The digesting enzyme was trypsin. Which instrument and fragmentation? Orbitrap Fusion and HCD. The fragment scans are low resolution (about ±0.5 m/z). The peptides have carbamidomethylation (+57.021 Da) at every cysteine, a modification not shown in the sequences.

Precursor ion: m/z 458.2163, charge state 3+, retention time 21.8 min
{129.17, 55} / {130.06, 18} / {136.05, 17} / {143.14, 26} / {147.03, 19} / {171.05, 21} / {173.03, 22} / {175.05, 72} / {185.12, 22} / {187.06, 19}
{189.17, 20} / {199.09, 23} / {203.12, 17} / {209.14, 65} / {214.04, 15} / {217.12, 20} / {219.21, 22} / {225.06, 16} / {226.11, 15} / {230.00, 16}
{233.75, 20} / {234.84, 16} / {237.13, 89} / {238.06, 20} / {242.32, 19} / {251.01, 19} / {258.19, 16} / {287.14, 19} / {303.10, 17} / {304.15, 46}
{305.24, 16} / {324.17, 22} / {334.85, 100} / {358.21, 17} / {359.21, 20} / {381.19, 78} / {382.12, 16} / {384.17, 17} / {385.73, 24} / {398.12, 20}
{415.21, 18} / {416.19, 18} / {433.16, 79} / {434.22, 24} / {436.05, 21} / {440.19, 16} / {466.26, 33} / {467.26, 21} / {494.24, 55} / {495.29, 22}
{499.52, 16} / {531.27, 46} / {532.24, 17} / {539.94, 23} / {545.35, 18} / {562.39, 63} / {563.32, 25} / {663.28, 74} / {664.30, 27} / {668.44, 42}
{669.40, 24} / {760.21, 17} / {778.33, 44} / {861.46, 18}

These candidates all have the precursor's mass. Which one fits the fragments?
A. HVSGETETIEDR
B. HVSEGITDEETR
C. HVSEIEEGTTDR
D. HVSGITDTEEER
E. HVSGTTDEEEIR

Answer: D
Count the b and y ions that match: 6 for A, 4 for B, 3 for C, 12 for D and 5 for E.

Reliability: 99%
Peak identities: 237.13 b2, 433.16 y3, 381.19 b4, 663.28 y5, 175.05 y1, 209.14 a2, 562.39 y4, 494.24 b5, 304.15 y2, 778.33 y6, 664.30 y5 M+1, 563.32 y4 M+1, 434.22 y3 M+1, 324.17 b3, 495.29 b5 M+1, 217.12 y3++, 287.14 y2-NH3, 415.21 y3-H2O, 382.12 b4 M+1, 440.19 y7++